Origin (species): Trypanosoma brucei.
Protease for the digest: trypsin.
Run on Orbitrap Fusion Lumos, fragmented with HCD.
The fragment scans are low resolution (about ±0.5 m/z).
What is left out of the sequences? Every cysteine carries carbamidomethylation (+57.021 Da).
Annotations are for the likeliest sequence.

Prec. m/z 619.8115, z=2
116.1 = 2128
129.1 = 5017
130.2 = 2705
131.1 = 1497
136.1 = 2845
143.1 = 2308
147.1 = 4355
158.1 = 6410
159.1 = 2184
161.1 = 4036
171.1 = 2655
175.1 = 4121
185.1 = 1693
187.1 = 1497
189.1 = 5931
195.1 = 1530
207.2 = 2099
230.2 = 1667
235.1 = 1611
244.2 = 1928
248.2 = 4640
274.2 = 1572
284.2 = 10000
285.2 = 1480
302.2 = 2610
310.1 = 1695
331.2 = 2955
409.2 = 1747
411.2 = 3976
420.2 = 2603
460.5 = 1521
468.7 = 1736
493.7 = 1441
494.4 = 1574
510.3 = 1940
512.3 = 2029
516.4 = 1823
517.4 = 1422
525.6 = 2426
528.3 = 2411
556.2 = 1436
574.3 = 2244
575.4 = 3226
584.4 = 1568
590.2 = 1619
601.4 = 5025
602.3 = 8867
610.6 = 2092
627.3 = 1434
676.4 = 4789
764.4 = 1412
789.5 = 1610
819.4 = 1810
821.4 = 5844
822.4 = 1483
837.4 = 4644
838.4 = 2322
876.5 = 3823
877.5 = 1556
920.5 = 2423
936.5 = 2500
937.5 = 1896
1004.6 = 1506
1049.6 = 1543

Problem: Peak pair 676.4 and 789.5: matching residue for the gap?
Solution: For a gap of 113.1, the match is leucine or isoleucine (L/I), with residue mass 113.1.

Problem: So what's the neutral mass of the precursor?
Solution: 1237.608 Da; that is (m/z − 1.00728) times 2.

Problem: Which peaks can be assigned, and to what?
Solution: y1 +R 175.1 | y5 575.4 | y6 +T 676.4 | y7 +I 789.5 | y8 +S 876.5 | y9 +Q 1004.6 | b2 +YA 235.1 | b9 936.5 | y1-NH3 158.1 | a2 207.2 | y8 isotope 877.5 | b9 isotope 937.5

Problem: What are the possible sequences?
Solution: YAQSITSNAQR (99%)

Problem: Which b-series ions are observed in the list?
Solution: b2 and b9.

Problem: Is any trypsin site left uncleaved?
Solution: None present.

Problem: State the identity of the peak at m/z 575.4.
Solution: At m/z 575.4 the ion is y5, which denotes the last 5 residues (SNAQR), charge 1+.

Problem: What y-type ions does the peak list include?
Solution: y1, y5, y6, y7, y8 and y9.